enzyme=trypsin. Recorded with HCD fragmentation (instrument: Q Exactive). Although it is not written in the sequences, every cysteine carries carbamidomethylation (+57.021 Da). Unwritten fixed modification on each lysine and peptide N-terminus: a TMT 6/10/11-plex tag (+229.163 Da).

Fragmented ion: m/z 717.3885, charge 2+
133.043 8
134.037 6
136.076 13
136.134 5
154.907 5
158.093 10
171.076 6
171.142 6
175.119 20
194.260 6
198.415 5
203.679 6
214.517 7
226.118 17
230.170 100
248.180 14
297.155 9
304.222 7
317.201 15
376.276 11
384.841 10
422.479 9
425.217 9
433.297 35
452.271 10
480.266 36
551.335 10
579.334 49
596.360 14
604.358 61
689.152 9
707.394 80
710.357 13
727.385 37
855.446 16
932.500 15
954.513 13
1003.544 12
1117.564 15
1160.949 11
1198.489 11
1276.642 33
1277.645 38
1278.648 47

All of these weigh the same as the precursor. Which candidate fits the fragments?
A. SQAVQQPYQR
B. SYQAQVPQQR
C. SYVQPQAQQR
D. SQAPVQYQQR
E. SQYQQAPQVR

C; SYVQPQAQQR. Count the b and y ions that match: 3 for A, 6 for B, 10 for C, 4 for D and 3 for E.

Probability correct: 0.99
Matched peaks: imm(Y) (136.076) | y(1)-NH3 (158.093) | y(1) (175.119) | internal QP (226.118) | tag ion (230.170) | internal PQA (297.155) | b(1) (317.201) | internal QPQA (425.217) | a(2) (452.271) | b(2) (480.266) | a(3) (551.335) | b(3) (579.334) | b(4) (707.394) | y(6)-NH3 (710.357) | y(6) (727.385) | y(7) (855.446) | b(6) (932.500) | y(8) (954.513) | b(7) (1003.544)